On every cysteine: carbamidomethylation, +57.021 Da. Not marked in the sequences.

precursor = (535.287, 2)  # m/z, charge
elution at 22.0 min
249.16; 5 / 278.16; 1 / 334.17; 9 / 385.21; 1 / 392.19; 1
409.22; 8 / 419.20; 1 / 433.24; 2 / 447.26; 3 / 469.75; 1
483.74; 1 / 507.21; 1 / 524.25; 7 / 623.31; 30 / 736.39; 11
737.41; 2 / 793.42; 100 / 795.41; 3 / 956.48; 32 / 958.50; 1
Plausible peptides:
1) IYGLVDFSR | secure
Chemical formula: C50H76N12O14; Calculated monoisotopic mass: 1068.5604 Da; Cleavages seen: 6 of 8; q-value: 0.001; Organism: Pichia kluyveri; Order not fixed by the main ion series: F7-R9
Matched peaks:
249.16 → a_2
334.17 → b_3
385.21 → internal GLVD
392.19 → y_3-17
409.22 → y_3
433.24 → internal YGLV
447.26 → b_4
507.21 → y_4-17
524.25 → y_4
623.31 → y_5
736.39 → y_6
793.42 → y_7
956.48 → y_8

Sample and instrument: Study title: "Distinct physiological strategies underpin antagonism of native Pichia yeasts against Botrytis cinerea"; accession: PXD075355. Species in the dataset: Pichia kudriavzevii and Pichia kluyveri. Conditions of this sample: material: cells from culture; treatment: mono-culture. Protease for the digest: trypsin. Measurements were performed with timsTOF Pro as the instrument.